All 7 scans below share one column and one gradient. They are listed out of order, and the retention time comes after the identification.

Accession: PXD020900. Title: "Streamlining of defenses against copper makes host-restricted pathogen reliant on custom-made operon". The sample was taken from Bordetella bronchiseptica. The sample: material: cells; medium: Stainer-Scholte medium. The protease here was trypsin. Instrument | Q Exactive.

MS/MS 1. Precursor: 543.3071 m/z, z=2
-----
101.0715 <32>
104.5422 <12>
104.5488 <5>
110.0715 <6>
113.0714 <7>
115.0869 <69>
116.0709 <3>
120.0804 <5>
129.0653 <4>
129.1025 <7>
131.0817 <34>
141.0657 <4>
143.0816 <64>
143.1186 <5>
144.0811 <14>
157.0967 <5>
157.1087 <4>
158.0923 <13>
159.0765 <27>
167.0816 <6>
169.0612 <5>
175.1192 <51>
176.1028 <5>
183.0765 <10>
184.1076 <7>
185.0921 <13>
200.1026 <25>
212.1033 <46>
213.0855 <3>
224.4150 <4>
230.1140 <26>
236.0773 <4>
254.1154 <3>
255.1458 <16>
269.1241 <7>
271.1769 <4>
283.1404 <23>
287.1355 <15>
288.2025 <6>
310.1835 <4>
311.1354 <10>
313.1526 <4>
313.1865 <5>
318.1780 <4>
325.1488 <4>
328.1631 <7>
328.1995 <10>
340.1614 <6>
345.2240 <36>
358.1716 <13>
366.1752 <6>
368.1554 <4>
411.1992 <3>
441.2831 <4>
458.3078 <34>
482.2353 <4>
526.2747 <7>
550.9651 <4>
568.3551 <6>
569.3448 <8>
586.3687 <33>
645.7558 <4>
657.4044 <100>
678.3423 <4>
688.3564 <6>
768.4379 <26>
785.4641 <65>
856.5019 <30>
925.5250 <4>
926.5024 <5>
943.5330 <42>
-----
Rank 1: AASAQAQLGLR
Confidence: secure, 99%
Competing matches: none
Fragment matches: 175.1192: y1 | 288.2025: y2 | 345.2240: y3 | 458.3078: y4 | 586.3687: y5 | 657.4044: y6 | 785.4641: y7 | 856.5019: y8 | 943.5330: y9 | 143.0816: b2 | 230.1140: b3 | 157.1087: y1-H2O | 158.0923: y1-NH3 | 271.1769: y2-NH3 | 328.1995: y3-NH3 | 441.2831: y4-NH3 | 569.3448: y5-NH3 | 768.4379: y7-NH3 | 925.5250: y9-H2O | 926.5024: y9-NH3 | 212.1033: b3-H2O | 283.1404: b4-H2O | 411.1992: b5-H2O | 482.2353: b6-H2O | 115.0869: a2 | 131.0817: internal AS-CO | 141.0657: internal AS-H2O | 159.0765: internal AS | 200.1026: internal AQ | 269.1241: internal SAQ-H2O | 287.1355: internal SAQ | 313.1865: internal AQL | 328.1631: internal QAQ | 358.1716: internal ASAQ | 101.0715: Imm-Q
Eluted at 76.7 min

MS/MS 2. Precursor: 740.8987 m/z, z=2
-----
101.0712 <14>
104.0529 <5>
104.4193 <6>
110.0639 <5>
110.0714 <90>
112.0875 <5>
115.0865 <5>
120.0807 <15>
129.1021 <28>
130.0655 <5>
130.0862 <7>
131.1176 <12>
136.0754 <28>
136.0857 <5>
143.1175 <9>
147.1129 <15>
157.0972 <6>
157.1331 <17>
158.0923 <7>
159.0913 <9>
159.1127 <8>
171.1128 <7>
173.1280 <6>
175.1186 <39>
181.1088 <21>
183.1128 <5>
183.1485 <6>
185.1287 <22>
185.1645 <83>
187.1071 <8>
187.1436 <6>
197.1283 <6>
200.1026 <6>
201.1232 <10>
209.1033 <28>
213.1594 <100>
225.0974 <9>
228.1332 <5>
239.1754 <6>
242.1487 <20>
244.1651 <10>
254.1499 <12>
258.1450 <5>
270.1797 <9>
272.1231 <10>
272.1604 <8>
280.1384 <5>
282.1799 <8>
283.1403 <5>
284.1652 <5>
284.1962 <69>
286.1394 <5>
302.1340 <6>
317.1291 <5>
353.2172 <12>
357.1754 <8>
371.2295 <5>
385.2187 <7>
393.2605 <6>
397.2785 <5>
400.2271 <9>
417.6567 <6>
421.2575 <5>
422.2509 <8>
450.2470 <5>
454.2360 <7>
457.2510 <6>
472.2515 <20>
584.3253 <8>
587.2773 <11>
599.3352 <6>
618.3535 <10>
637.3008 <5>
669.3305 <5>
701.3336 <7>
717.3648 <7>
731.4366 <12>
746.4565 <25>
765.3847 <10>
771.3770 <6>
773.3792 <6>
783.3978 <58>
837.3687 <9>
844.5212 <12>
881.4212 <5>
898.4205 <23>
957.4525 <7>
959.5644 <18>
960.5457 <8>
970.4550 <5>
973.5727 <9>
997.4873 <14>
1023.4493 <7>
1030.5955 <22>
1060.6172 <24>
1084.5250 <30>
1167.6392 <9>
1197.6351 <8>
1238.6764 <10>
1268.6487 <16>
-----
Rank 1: VLALSVDPVDSHTK
Confidence: probable, 90%
Competing matches: none
Fragment matches: 147.1129: y1 | 385.2187: y3 | 472.2515: y4 | 587.2773: y5 | 783.3978: y7 | 898.4205: y8 | 997.4873: y9 | 1084.5250: y10 | 1268.6487: y12 | 213.1594: b2 | 284.1962: b3 | 397.2785: b4 | 129.1021: y1-H2O | 130.0862: y1-NH3 | 454.2360: y4-H2O | 765.3847: y7-H2O | 185.1645: a2 | 157.1331: internal LA-CO | 159.1127: internal SV-CO | 173.1280: internal LS-CO | 183.1128: internal LS-H2O | 185.1287: internal LA | 187.1071: internal SV | 197.1283: internal PV | 201.1232: internal LS | 225.0974: internal SH | 254.1499: internal ALS-H2O | 272.1604: internal ALS | 302.1340: internal SVD | 371.2295: internal ALSV | 110.0714: Imm-H
Looks chimeric with: LQAHADLLTQTLR, 2+, precursor 740.42. Ions: 175.1186: y1 | 242.1487: b2 | 450.2470: b4 | 618.3535: y5 | 731.4366: y6 | 844.5212: y7 | 1167.6392: y10 | 1238.6764: y11
Eluted at 126.5 min

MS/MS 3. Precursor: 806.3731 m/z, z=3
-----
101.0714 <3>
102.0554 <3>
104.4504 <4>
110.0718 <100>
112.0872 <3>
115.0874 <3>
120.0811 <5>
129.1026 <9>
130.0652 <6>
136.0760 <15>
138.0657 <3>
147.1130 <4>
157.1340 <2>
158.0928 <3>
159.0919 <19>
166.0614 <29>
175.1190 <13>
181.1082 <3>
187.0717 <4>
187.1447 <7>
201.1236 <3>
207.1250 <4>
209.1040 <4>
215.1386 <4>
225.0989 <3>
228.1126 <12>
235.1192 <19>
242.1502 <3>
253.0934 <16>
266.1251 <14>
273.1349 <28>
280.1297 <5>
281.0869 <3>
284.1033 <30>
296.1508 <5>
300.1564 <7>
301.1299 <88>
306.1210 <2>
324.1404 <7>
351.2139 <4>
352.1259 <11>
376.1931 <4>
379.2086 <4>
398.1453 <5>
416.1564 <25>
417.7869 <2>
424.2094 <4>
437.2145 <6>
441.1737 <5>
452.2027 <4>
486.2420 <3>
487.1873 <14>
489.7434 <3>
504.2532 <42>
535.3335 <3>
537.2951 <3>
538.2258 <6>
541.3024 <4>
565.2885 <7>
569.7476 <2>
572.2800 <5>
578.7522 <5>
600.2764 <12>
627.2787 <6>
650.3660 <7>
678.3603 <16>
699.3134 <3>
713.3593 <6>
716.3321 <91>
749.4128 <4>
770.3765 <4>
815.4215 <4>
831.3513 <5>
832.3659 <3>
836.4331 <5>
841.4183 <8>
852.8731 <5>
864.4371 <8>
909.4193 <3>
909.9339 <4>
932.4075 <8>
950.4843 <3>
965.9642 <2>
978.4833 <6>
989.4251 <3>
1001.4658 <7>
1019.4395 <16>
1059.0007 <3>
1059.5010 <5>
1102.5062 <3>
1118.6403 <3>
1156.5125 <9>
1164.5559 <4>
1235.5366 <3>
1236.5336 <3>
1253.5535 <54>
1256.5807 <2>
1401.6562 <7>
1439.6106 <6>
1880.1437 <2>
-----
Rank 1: YHDALLGAHWPHSTDPDQGSGR
Confidence: secure, 99%
Competing matches: none
Fragment matches: 175.1190: y1 | 376.1931: y4 | 504.2532: y5 | 716.3321: y7 | 831.3513: y8 | 932.4075: y9 | 1019.4395: y10 | 1156.5125: y11 | 578.7522: y11 2+ | 1253.5535: y12 | 627.2787: y12 2+ | 1439.6106: y13 | 852.8731: y16 2+ | 909.4193: y17 2+ | 965.9642: y18 2+ | 1001.4658: y19 2+ | 1059.0007: y20 2+ | 301.1299: b2 | 416.1564: b3 | 487.1873: b4 | 600.2764: b5 | 713.3593: b6 | 770.3765: b7 | 841.4183: b8 | 978.4833: b9 | 489.7434: b9 2+ | 1164.5559: b10 | 158.0928: y1-NH3 | 486.2420: y5-H2O | 699.3134: y7-NH3 | 569.7476: y11-H2O 2+ | 1235.5366: y12-H2O | 1236.5336: y12-NH3 | 398.1453: b3-H2O | 273.1349: a2 | 572.2800: a5 | 950.4843: a9 | 181.1082: internal AH-CO | 187.0717: internal DA | 207.1250: internal PH-CO | 209.1040: internal AH | 225.0989: internal HS | 235.1192: internal PH | 242.1502: internal LGA | 253.0934: internal HD | 266.1251: internal GAH | 300.1564: internal DAL | 379.2086: internal LGAH | 437.2145: internal HDAL | 441.1737: internal HSTD | 452.2027: internal GAHW | 538.2258: internal PHSTD | 101.0714: Imm-Q | 110.0718: Imm-H | 112.0872: Imm-R-NH3 | 136.0760: Imm-Y | 159.0919: Imm-W | 1059.5010: y20 2+ M+1
Eluted at 106.5 min

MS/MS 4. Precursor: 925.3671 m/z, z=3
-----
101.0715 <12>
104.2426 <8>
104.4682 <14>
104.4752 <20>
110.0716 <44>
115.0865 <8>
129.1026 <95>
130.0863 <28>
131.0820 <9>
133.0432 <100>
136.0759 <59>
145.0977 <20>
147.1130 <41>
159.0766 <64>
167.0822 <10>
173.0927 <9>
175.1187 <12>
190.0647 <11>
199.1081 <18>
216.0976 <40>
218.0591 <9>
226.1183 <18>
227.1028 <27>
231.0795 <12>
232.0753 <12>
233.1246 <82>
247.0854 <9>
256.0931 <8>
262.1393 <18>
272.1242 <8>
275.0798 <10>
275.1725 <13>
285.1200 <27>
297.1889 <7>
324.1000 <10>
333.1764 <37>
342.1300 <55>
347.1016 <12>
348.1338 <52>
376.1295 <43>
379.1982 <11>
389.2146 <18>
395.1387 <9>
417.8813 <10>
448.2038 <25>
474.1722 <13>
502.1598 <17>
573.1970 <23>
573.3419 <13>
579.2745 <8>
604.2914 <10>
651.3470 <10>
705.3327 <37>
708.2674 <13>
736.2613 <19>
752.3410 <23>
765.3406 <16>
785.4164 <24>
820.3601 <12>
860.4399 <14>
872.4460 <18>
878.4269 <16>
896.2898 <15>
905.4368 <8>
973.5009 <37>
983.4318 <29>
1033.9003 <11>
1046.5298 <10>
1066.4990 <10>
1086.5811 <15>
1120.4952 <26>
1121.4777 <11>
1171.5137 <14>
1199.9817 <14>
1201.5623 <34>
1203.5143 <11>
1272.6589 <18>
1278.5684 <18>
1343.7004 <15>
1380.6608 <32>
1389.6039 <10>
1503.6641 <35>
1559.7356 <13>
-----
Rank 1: TGGC(+57.02)PEDC(+57.02)AYC(+57.02)PQSAHYDTGVDADK
Confidence: secure, 99%
Competing matches: none
Fragment matches: 147.1130: y1 | 262.1393: y2 | 333.1764: y3 | 448.2038: y4 | 604.2914: y6 | 705.3327: y7 | 820.3601: y8 | 983.4318: y9 | 1120.4952: y10 | 1278.5684: y12 | 1503.6641: y14 | 752.3410: y14 2+ | 1199.9817: y21 2+ | 159.0766: b2 | 216.0976: b3 | 376.1295: b4 | 129.1026: y1-H2O | 130.0863: y1-NH3 | 1389.6039: y13-NH3 | 131.0820: a2 | 348.1338: a4 | 272.1242: internal GVD | 275.0798: internal GGC(+57.02) | 342.1300: internal PED | 347.1016: internal DC(+57.02)A | 395.1387: internal C(+57.02)AY | 502.1598: internal C(+57.02)PED | 573.1970: internal PEDC(+57.02)A | 736.2613: internal PEDC(+57.02)AY | 101.0715: Imm-Q | 110.0716: Imm-H | 133.0432: Imm-C(cam) | 136.0759: Imm-Y
Eluted at 103.9 min

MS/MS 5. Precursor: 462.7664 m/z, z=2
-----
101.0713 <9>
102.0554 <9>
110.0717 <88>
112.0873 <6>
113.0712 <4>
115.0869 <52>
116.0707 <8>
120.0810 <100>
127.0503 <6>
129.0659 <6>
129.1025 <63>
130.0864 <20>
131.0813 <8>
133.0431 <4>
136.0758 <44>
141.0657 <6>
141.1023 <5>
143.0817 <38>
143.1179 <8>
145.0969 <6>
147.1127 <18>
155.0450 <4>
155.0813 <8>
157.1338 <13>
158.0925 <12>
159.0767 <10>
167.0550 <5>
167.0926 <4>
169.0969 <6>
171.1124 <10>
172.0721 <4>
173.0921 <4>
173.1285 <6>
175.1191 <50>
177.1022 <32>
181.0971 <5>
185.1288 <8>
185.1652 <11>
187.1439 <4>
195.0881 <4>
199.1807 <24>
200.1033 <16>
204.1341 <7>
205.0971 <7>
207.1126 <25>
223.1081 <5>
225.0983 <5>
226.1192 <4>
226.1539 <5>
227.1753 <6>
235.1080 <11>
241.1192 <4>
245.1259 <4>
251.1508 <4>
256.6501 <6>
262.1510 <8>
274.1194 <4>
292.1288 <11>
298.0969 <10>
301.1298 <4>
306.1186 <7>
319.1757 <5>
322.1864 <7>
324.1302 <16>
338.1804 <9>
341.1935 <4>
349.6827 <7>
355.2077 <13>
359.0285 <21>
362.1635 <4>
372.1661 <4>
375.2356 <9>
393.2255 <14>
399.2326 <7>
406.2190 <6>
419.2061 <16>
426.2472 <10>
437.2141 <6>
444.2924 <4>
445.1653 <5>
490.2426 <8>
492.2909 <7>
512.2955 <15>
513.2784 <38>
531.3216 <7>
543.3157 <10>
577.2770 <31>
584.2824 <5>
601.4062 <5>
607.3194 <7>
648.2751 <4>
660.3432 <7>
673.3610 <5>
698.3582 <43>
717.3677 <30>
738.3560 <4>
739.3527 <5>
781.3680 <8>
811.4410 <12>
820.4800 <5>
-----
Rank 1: LLGEHLSR
Confidence: secure, 99%
Competing matches: none
Fragment matches: 175.1191: y1 | 262.1510: y2 | 375.2356: y3 | 512.2955: y4 | 256.6501: y4 2+ | 698.3582: y6 | 349.6827: y6 2+ | 811.4410: y7 | 227.1753: b2 | 158.0925: y1-NH3 | 245.1259: y2-NH3 | 199.1807: a2 | 306.1186: internal GEH-H2O | 324.1302: internal GEH | 338.1804: internal HLS | 437.2141: internal LGEH | 102.0554: Imm-E | 110.0717: Imm-H | 112.0873: Imm-R-NH3
Looks chimeric with: AAGFSAPM(+15.99)R, 2+, precursor 462.22. Ions: 143.0817: b2 | 200.1033: b3 | 419.2061: y3 | 490.2426: y4 | 577.2770: y5 | 781.3680: y7
Eluted at 56.2 min

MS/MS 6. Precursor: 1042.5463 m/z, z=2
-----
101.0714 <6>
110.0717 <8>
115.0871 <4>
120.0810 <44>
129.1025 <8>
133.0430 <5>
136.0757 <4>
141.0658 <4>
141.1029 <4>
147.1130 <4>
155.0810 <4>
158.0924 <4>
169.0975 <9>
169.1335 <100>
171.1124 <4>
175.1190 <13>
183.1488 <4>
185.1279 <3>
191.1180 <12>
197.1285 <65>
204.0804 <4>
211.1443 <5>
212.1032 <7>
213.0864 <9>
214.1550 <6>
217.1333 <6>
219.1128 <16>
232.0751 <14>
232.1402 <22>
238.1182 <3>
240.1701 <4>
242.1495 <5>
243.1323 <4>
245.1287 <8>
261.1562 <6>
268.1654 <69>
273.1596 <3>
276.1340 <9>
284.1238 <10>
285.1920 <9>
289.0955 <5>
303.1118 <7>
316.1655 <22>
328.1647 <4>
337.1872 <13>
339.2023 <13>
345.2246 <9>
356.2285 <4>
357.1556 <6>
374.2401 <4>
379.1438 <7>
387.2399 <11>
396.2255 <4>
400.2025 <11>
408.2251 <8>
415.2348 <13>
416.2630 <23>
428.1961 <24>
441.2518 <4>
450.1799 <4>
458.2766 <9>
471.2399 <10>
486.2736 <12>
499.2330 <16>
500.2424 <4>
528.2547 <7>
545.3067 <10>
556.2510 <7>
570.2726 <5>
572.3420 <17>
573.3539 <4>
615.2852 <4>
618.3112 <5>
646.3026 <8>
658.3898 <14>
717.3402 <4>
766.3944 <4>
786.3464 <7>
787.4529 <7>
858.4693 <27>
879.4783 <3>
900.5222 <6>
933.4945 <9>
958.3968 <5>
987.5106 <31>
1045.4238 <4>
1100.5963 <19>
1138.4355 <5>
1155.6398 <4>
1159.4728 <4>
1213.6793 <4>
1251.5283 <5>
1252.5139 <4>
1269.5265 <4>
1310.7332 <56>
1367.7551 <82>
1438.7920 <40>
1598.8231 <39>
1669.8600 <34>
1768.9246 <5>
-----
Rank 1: FAPVAC(+57.02)AGPLLEAELEALGR
Confidence: secure, 99%
Competing matches: none
Fragment matches: 175.1190: y1 | 232.1402: y2 | 345.2246: y3 | 416.2630: y4 | 545.3067: y5 | 658.3898: y6 | 858.4693: y8 | 987.5106: y9 | 1100.5963: y10 | 1213.6793: y11 | 1310.7332: y12 | 1367.7551: y13 | 1438.7920: y14 | 1598.8231: y15 | 1669.8600: y16 | 1768.9246: y17 | 933.4945: y18 2+ | 219.1128: b2 | 316.1655: b3 | 415.2348: b4 | 486.2736: b5 | 646.3026: b6 | 717.3402: b7 | 158.0924: y1-NH3 | 191.1180: a2 | 387.2399: a4 | 458.2766: a5 | 618.3112: a6 | 141.1029: internal AP-CO | 155.0810: internal GP | 169.0975: internal AP | 169.1335: internal PV-CO | 171.1124: internal VA | 183.1488: internal PL-CO | 185.1279: internal AL | 197.1285: internal PV | 204.0804: internal AC(+57.02)-CO | 211.1443: internal PL | 232.0751: internal AC(+57.02) | 242.1495: internal ALG | 243.1323: internal LE | 268.1654: internal APV | 289.0955: internal C(+57.02)AG | 303.1118: internal AC(+57.02)A | 339.2023: internal APVA | 428.1961: internal PVAC(+57.02) | 499.2330: internal PVAC(+57.02)A | 120.0810: Imm-F | 133.0430: Imm-C(cam)
Eluted at 188.6 min

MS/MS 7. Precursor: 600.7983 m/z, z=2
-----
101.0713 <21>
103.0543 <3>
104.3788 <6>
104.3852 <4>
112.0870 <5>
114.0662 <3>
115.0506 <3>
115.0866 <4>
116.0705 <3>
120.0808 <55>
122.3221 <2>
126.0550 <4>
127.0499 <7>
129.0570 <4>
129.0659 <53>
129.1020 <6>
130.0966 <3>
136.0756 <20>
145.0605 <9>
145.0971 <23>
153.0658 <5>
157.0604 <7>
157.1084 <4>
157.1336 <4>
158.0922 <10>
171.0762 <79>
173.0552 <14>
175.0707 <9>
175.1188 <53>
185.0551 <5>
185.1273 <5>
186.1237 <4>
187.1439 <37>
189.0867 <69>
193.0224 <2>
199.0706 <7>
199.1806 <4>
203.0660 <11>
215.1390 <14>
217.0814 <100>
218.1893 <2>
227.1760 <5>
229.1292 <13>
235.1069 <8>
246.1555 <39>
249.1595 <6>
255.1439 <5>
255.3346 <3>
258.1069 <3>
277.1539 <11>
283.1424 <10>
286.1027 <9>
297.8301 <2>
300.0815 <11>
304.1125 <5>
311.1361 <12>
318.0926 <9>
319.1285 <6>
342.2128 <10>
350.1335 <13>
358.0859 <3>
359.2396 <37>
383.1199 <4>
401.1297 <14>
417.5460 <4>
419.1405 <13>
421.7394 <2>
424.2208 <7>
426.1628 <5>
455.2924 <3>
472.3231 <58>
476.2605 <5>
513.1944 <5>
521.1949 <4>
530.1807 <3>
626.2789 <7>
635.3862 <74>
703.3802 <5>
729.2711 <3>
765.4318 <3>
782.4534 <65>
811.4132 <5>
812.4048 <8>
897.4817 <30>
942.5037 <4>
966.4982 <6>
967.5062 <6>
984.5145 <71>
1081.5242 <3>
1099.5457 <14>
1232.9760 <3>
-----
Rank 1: TDSDFYLIAR
Confidence: secure, 99%
Competing matches: none
Fragment matches: 175.1188: y1 | 246.1555: y2 | 359.2396: y3 | 472.3231: y4 | 635.3862: y5 | 782.4534: y6 | 897.4817: y7 | 984.5145: y8 | 1099.5457: y9 | 217.0814: b2 | 304.1125: b3 | 419.1405: b4 | 729.2711: b6 | 157.1084: y1-H2O | 158.0922: y1-NH3 | 229.1292: y2-NH3 | 342.2128: y3-NH3 | 455.2924: y4-NH3 | 765.4318: y6-NH3 | 966.4982: y8-H2O | 1081.5242: y9-H2O | 199.0706: b2-H2O | 286.1027: b3-H2O | 401.1297: b4-H2O | 189.0867: a2 | 157.1336: internal IA-CO | 175.0707: internal DS-CO | 185.0551: internal DS-H2O | 185.1273: internal IA | 199.1806: internal LI-CO | 203.0660: internal DS | 227.1760: internal LI | 249.1595: internal YL-CO | 277.1539: internal YL | 283.1424: internal FY-CO | 300.0815: internal DSD-H2O | 311.1361: internal FY | 318.0926: internal DSD | 350.1335: internal SDF | 424.2208: internal FYL | 426.1628: internal DFY | 513.1944: internal SDFY | 112.0870: Imm-R-NH3 | 120.0808: Imm-F | 136.0756: Imm-Y | 967.5062: y8-H2O M+1
Eluted at 158.0 min